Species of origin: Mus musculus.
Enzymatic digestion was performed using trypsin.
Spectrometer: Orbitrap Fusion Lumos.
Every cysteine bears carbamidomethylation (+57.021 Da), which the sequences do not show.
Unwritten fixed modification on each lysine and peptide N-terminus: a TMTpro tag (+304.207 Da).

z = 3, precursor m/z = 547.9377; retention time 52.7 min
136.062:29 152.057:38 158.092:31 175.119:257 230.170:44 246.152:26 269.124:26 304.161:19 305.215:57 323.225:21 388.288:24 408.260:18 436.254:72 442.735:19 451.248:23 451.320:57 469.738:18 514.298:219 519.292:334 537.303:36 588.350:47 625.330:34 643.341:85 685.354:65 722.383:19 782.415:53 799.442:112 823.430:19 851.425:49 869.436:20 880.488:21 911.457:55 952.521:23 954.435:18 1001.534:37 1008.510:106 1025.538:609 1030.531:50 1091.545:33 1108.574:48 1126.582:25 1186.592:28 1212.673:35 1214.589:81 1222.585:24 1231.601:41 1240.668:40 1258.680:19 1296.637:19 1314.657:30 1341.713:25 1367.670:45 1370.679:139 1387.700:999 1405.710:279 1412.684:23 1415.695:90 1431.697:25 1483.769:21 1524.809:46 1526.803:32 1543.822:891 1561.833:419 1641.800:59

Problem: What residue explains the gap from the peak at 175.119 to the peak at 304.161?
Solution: Observed 129.042, residue mass 129.043, matched to glutamate (E).

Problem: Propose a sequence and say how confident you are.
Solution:
  MT[Phospho]PEREPLER	99%

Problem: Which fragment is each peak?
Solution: 158.092 y1-17; 175.119 y1; 304.161 y2; 305.215 cleaved tag; 408.260 a1; 436.254 b1; 451.248 b5-98^2; 514.298 y4; 519.292 b2-98; 625.330 y5-18; 643.341 y5; 685.354 b9-98^2; 722.383 int PEREPL; 782.415 y6-17; 799.442 y6; 911.457 y7-17; 1008.510 y8-17; 1025.538 y8; 1030.531 b6-98; 1108.574 y9-98; 1240.668 b8-98; 1641.800 parent

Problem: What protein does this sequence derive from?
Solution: Mediator of DNA damage checkpoint protein 1 (Mdc1, Q5PSV9), residues 781 to 790.

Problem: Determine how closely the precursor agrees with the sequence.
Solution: Referenced to the computed m/z of 547.9379, the error is -0.3 ppm.